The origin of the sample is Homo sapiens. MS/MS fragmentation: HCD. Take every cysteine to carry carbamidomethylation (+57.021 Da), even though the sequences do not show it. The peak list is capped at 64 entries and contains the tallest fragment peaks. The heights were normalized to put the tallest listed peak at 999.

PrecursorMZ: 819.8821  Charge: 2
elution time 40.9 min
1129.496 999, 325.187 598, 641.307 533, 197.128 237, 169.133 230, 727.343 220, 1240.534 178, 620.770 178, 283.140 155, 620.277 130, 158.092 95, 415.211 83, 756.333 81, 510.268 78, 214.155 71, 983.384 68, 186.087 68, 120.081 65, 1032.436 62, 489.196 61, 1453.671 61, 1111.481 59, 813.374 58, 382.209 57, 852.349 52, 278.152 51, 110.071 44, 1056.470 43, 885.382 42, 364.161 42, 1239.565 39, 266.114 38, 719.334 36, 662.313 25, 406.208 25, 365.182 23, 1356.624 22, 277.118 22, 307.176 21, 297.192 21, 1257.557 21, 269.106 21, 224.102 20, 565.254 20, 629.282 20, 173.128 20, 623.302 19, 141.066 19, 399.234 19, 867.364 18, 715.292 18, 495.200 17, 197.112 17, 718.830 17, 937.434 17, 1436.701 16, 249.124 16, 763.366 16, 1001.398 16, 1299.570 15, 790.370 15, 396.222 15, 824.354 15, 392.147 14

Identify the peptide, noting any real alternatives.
{"NAPVQPFEDPEHMK": "99%"}

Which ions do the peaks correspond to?
110.071 is immonium H, 120.081 is immonium F, 158.092 is a2, 169.133 is internal PV-CO, 186.087 is b2, 197.128 is internal PV, 249.124 is internal FE-CO, 266.114 is b3-NH3, 269.106 is internal HM, 277.118 is internal FE, 278.152 is y2, 283.140 is b3, 325.187 is internal PVQ, 364.161 is internal PEH, 365.182 is b4-NH3, 382.209 is b4, 392.147 is internal FED, 396.222 is internal APVQ, 415.211 is y3, 489.196 is internal PFED, 495.200 is internal PEHM, 510.268 is b5, 565.254 is y9++, 620.277 is y10-H2O++, 620.770 is y10-NH3++, 623.302 is y5-H2O, 629.282 is y10++, 641.307 is y5, 715.292 is internal PFEDPE, 718.830 is y12-NH3++, 727.343 is y12++, 756.333 is y6, 867.364 is y7-H2O, 885.382 is y7, 1032.436 is y8, 1111.481 is y9-H2O, 1129.496 is y9, 1240.534 is y10-NH3, 1257.557 is y10, 1356.624 is y11, 1453.671 is y12

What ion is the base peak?
m/z 1129.496 represents y9, namely the last 9 residues (PFEDPEHMK), charge 1+.